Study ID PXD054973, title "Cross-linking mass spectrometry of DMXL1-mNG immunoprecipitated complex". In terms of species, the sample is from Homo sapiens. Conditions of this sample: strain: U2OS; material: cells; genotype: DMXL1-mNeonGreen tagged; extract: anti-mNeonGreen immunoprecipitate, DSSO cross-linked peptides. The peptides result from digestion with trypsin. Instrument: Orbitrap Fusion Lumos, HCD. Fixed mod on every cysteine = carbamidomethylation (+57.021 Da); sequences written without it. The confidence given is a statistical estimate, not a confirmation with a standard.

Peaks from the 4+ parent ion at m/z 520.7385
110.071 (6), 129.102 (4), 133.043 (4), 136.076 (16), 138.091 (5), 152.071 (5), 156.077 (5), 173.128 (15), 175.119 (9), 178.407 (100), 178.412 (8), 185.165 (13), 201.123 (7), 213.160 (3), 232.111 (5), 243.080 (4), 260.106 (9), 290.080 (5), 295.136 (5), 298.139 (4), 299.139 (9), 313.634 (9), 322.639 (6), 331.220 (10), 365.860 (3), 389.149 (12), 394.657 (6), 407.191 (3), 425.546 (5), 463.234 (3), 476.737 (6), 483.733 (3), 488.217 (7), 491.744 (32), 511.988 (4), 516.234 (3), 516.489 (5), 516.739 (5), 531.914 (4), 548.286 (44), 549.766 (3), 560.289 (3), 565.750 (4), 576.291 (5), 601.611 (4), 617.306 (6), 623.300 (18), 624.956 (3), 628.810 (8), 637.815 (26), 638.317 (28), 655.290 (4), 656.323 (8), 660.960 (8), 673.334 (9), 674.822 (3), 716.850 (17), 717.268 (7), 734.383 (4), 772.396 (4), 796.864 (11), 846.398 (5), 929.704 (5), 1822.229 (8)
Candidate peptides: none found
Measured neutral mass: 2078.925 Da